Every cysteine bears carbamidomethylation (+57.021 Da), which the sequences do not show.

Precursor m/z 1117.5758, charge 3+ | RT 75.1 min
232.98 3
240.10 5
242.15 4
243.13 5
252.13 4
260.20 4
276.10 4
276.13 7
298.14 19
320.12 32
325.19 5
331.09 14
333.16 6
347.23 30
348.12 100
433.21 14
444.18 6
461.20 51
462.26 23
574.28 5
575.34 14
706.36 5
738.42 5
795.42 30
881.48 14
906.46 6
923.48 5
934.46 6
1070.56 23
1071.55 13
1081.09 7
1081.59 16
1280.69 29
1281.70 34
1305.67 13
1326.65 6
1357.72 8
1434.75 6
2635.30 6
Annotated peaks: 260.20 y2 +LK, 347.23 y3 +S, 462.26 y4 +D, 575.34 y5 +I, 795.42 y7 +GY, 923.48 y8 +Q, 1070.56 y9 +F, 1280.69 y11 +PI, 1081.09 y19^2+, 348.12 b2 +W(+31.99)E, 461.20 b3 +L, 574.28 b4 +L, 906.46 y8-NH3, 320.12 a2, 433.21 a3, 242.15 LQ internal, 243.13 EL internal, 276.10 QM(+15.99) internal, 276.13 FQ internal, 325.19 PIN internal, 333.16 FQG internal, 706.36 PIFQGY internal, 1081.59 y19^2+ isotope, 1281.70 y11 isotope
Rank 1: W(+31.99)ELLQQM(+15.99)NVGTRPINLEPIFQGYIDSLK (35%)

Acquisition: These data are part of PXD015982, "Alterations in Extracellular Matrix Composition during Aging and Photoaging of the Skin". This sample is of Homo sapiens origin. Conditions of this sample: material: skin, hip. Peptides were produced with trypsin as the protease. MS instrument: LTQ Orbitrap Velos.